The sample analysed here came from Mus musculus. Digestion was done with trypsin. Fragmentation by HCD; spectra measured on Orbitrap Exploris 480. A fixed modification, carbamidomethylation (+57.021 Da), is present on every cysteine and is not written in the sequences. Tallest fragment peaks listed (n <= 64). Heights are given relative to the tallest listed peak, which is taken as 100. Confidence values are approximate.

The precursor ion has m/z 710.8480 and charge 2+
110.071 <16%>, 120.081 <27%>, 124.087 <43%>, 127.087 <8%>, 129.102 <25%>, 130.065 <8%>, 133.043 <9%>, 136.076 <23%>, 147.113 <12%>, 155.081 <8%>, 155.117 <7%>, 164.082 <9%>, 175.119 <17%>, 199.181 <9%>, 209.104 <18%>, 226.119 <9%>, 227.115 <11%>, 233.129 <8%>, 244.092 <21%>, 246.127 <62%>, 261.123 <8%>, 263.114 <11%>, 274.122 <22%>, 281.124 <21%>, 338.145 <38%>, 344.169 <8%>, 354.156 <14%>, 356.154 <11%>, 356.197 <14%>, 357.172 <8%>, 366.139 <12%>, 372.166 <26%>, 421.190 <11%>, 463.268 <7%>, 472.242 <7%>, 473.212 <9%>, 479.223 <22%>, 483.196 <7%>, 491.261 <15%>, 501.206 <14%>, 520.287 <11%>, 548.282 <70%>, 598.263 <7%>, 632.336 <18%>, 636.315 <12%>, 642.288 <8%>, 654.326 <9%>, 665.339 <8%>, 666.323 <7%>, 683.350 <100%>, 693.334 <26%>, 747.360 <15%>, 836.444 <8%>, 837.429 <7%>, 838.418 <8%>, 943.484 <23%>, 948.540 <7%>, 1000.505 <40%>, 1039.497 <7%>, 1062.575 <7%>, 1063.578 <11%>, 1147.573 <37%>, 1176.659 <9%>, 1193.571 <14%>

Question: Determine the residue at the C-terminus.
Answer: R, arginine.

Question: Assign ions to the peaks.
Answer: y1 at 175.119, y5 at 632.336, y6 at 747.360, y8 at 943.484, y8^2+ at 472.242, y9 at 1000.505, y10 at 1147.573, b2 at 274.122, b3 at 421.190, a1 at 133.043, a2 at 246.127, immonium F at 120.081

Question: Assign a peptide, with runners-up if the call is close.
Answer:
#1 CLFGPVDSEQLR 99%

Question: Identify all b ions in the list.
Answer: b2 and b3.